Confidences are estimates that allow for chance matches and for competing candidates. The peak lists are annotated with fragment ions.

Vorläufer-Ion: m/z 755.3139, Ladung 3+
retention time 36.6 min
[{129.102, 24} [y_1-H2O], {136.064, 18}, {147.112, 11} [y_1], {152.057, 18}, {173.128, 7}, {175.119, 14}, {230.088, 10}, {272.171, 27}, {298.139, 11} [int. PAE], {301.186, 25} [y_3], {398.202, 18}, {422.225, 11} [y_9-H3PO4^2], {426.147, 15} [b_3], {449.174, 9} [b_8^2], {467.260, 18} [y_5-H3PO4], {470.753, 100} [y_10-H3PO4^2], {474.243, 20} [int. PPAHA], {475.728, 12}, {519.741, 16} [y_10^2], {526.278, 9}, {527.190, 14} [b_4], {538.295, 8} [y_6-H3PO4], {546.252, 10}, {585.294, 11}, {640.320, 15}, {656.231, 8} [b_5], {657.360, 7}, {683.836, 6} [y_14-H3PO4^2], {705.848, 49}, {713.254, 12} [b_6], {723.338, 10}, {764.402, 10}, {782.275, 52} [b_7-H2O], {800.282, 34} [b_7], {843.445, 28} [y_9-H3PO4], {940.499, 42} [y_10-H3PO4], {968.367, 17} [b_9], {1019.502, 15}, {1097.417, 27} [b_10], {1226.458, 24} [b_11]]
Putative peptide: (+42.01)-MDHTEGSPAEEPPAHAPS(+79.97)PGK
Match confidence: confident, 99%
Molecular formula: C92H139N26O37PS
Precursor error: -2.4 ppm
Matched intensity: 67%
Backbone bonds with an ion: 11 of 20
From protein: Recombining binding protein suppressor of hairless (RBPJ, Q06330)
Residues: 1-21
Taxon: Homo sapiens
Order not shown by the fragments: M1-H3, P12-S18, P19-G20

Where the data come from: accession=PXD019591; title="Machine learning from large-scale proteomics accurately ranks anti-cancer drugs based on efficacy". The sample is from Homo sapiens. Conditions of this sample: material: cancer cell line. Digestion protease: trypsin. Spectra from Q Exactive Plus.